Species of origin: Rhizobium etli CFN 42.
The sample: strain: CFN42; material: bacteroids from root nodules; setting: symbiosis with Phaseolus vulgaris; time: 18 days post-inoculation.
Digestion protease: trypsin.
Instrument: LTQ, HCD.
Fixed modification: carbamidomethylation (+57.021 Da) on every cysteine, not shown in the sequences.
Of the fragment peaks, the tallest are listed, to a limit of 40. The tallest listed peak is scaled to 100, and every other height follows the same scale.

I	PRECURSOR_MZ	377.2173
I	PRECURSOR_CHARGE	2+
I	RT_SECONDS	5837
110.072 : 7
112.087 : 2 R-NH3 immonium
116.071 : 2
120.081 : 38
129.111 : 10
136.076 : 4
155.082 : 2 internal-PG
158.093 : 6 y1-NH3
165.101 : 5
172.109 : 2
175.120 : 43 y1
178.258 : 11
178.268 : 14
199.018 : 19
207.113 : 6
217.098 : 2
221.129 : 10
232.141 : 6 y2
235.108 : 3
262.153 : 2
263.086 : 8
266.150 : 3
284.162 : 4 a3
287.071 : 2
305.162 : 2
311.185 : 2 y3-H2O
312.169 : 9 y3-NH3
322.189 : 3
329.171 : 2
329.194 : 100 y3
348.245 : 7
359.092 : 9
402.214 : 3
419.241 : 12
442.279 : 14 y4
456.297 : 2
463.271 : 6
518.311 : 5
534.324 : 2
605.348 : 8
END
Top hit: [Gln->pyro-Glu]-QSILPGR
Match confidence: 90%
Modified residues: cyclisation to pyroglutamate on the N-terminus
Precursor mass error: +2.6 ppm
Bond coverage: 4 of 6
Protein match: Probable oxidoreductase protein (RHE_CH04054, Q2K2Y8)
Measured neutral mass: 752.420 Da
Residues the ladder does not order: Q1-I3